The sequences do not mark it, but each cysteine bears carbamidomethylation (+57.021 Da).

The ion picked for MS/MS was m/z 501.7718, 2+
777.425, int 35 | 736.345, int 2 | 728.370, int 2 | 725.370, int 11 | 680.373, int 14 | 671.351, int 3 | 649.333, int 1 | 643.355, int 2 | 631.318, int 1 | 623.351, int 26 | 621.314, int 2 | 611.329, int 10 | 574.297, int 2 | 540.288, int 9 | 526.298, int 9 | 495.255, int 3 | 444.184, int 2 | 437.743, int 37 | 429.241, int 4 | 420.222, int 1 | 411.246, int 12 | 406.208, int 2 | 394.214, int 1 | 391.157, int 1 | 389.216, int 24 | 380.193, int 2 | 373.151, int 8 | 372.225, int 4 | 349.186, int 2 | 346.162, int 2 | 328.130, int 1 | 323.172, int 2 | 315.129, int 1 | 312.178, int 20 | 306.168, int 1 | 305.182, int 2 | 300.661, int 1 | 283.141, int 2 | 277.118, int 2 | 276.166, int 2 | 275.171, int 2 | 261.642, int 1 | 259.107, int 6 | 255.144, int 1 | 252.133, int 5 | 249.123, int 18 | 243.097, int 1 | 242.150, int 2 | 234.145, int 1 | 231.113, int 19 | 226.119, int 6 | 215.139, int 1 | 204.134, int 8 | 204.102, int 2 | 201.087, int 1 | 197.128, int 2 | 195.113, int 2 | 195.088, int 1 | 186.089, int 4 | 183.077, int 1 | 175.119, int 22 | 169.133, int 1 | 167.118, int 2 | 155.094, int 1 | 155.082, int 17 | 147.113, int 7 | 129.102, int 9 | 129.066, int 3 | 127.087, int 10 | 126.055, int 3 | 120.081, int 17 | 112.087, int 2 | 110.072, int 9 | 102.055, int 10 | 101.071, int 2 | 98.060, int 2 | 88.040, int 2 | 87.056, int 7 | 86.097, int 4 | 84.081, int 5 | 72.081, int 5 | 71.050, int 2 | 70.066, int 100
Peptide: AGPPGPPGPAGK [confident, 99%]
Mods: none; Calculated mass: 1001.5294 Da; Precursor mass error: -0.4 ppm; Explained intensity: 62%; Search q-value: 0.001; Cleavage: one end was not made by the enzyme
Assignments:
70.066	immonium P
84.081	immonium K-NH3
101.071	a_2
127.087	int(GP-CO)
129.066	b_2
129.102	y_1-H2O
147.113	y_1
155.082	int(GP)
167.118	int(PP-CO)
195.113	int(PP)
204.134	y_2
226.119	b_3
252.133	int(GPP)
275.171	y_3
283.141	int(GPAG)
312.178	y_7++
323.172	b_4
349.186	int(PPGP)
372.225	y_4
380.193	b_5
389.216	y_9++
406.208	int(PGPPG)
420.222	int(PPGPA)
429.241	y_5
437.743	y_10++
526.298	y_6
574.297	b_7
623.351	y_7
631.318	b_8
680.373	y_8
728.370	b_9
777.425	y_9

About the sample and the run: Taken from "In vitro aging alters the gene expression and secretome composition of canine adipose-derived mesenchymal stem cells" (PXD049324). Species sampled: Canis lupus familiaris. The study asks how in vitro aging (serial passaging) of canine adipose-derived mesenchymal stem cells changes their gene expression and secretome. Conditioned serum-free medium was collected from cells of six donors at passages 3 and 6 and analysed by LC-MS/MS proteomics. Sample details: strain: adipose-derived mesenchymal stem cells; material: secretome (conditioned culture medium); health: healthy donor; medium: serum-free DMEM low glucose, 48 h; extract: TCA/deoxycholate protein precipitation, trypsin digest. The proteins had been digested by trypsin. Instrument = Q Exactive Plus.